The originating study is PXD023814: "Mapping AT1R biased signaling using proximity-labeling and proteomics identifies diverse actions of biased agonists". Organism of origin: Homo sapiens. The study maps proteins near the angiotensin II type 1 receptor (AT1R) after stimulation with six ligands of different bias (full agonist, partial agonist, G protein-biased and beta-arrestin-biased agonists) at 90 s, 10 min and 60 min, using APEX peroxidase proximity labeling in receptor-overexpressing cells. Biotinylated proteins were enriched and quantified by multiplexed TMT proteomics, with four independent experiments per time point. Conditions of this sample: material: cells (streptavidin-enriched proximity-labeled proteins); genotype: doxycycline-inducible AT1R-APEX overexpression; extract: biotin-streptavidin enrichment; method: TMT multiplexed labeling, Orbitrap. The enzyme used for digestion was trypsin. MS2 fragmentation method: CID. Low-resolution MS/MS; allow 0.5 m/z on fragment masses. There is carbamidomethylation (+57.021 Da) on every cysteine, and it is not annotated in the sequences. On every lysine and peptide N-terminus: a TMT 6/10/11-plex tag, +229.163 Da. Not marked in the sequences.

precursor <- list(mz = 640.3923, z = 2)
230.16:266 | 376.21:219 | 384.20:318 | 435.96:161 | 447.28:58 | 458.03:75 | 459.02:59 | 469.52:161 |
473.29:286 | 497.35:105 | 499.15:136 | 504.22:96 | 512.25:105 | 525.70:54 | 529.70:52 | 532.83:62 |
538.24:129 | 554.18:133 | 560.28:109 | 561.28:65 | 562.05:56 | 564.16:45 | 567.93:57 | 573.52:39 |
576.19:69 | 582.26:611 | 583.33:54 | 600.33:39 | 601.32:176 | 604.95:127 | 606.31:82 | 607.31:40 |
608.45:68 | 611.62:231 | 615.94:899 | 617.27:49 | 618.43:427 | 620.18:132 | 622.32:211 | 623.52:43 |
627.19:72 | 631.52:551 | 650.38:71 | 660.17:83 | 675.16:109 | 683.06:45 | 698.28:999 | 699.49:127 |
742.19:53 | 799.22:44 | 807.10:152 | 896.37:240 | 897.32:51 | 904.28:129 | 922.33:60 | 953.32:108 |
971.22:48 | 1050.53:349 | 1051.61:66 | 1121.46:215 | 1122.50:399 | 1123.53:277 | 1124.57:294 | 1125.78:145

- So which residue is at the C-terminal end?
  Lysine [K].

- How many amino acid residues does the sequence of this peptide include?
  It contains 9 residues.

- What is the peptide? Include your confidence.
  1. PGPTPPGAK (prob. 99%)

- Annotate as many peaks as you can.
  376.21 -> y1; 447.28 -> y2; 504.22 -> y3; 601.32 -> y4; 698.28 -> y5; 896.37 -> y7; 384.20 -> b2; 582.26 -> b4; 631.52 -> precursor-H2O++; 897.32 -> y7 13C

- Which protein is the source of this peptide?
  Epsin-1 (EPN1, Q9Y6I3), residues 491 to 499.

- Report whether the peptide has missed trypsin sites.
  Zero missed sites.

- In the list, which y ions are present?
  y1, y2, y3, y4, y5 and y7.

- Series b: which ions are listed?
  b2 and b4.